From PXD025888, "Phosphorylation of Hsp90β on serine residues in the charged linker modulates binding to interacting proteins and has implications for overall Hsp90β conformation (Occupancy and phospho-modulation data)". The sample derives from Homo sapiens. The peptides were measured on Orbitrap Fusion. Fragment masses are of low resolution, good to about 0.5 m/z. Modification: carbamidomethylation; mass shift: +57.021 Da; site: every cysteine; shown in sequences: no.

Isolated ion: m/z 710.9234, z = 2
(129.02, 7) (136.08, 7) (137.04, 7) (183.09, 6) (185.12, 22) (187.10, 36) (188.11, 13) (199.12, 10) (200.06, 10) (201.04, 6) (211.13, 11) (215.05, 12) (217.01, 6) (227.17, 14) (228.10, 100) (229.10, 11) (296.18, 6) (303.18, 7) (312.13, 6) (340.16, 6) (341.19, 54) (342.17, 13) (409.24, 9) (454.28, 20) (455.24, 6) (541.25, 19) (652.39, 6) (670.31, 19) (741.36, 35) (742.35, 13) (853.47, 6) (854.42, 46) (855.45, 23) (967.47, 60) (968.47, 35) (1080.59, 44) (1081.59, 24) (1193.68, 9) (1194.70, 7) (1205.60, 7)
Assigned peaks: y1 +R[Label:13C(6)15N(4)] (185.12), y5 (541.25), y6 +E (670.31), y7 +A (741.36), y8 +I (854.42), y9 +I (967.47), y10 +I (1080.59), y11 +I (1193.68), b2 +LN (228.10), b3 +I (341.19), b4 +I (454.28), b2-NH3 (211.13), a2 (200.06), b4+i (455.24), y7+i (742.35), y8+i (855.45), y9+i (968.47), y10+i (1081.59), y11+i (1194.70)
Peptide call: LNIIIIAEGAIDR[Label:13C(6)15N(4)] [confident]
Molecular formula: C57[13C]6H111N13[15N]4O19 | Theoretical neutral mass: 1419.8325 Da | Precursor error: -0.2 ppm | Intensity explained: 73% | Backbone bonds with an ion: 8 of 12 | Precursor neutral mass: 1419.832 Da